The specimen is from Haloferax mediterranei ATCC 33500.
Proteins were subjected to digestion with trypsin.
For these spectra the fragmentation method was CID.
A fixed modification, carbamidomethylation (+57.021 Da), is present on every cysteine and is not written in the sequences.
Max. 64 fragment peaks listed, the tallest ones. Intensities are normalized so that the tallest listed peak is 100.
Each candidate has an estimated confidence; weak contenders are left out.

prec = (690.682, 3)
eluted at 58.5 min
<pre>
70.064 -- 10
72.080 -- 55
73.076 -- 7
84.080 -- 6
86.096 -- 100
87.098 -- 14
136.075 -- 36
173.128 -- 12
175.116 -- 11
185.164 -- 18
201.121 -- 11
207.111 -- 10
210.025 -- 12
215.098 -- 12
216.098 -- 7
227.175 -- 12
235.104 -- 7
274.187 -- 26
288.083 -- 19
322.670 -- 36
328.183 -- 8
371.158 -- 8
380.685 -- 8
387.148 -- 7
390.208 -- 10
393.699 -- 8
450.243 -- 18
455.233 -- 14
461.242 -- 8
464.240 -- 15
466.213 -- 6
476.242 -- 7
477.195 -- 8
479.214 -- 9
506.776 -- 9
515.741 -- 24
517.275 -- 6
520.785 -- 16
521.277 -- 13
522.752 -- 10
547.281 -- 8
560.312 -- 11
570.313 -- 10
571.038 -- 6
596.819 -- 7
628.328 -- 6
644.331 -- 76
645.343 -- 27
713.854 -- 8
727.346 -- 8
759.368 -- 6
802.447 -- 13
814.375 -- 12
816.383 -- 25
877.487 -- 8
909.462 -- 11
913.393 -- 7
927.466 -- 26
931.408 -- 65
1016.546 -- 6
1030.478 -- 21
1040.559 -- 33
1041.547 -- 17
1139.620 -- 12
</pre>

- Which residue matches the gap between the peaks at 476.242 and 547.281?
  With a residue mass of 71.037, alanine (A) matches the gap of 71.039.

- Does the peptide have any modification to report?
  The answer is yes: deamidation on N11.

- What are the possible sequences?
  YALNHQSILVN[+0.9840]GDPASDVR
Est. probability: 99%

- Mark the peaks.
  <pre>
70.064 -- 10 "imm P"
72.080 -- 55 "imm V"
73.076 -- 7 "?"
84.080 -- 6 "?"
86.096 -- 100 "imm L/I"
87.098 -- 14 "imm L/I 13C"
136.075 -- 36 "imm Y"
173.128 -- 12 "SI-CO internal"
175.116 -- 11 "y1"
185.164 -- 18 "?"
201.121 -- 11 "SI internal"
207.111 -- 10 "a2"
210.025 -- 12 "?"
215.098 -- 12 "?"
216.098 -- 7 "QS internal"
227.175 -- 12 "IL internal"
235.104 -- 7 "b2"
274.187 -- 26 "y2"
288.083 -- 19 "N[+0.9840]GD internal"
322.670 -- 36 "y6^2+"
328.183 -- 8 "?"
371.158 -- 8 "DPAS internal"
380.685 -- 8 "?"
387.148 -- 7 "VN[+0.9840]GD internal"
390.208 -- 10 "?"
393.699 -- 8 "?"
450.243 -- 18 "?"
455.233 -- 14 "b8-H2O^2+"
461.242 -- 8 "?"
464.240 -- 15 "b8^2+"
466.213 -- 6 "y9^2+"
476.242 -- 7 "y4"
477.195 -- 8 "?"
479.214 -- 9 "?"
506.776 -- 9 "?"
515.741 -- 24 "y10^2+"
517.275 -- 6 "?"
520.785 -- 16 "b9^2+"
521.277 -- 13 "?"
522.752 -- 10 "?"
547.281 -- 8 "y5"
560.312 -- 11 "?"
570.313 -- 10 "b10^2+"
571.038 -- 6 "?"
596.819 -- 7 "?"
628.328 -- 6 "?"
644.331 -- 76 "y6"
645.343 -- 27 "?"
713.854 -- 8 "b13^2+"
727.346 -- 8 "b6"
759.368 -- 6 "y7"
802.447 -- 13 "?"
814.375 -- 12 "b7"
816.383 -- 25 "y8"
877.487 -- 8 "?"
909.462 -- 11 "b8-H2O"
913.393 -- 7 "y9-H2O"
927.466 -- 26 "b8"
931.408 -- 65 "y9"
1016.546 -- 6 "?"
1030.478 -- 21 "y10"
1040.559 -- 33 "b9"
1041.547 -- 17 "?"
1139.620 -- 12 "b10"
</pre>

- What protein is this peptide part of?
  Small ribosomal subunit protein eS4 (rps4E, I3R7P7), residues 58 to 76.

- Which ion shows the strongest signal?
  The ion observed at m/z 86.096 is imm L/I. It represents the immonium ion of leucine or isoleucine.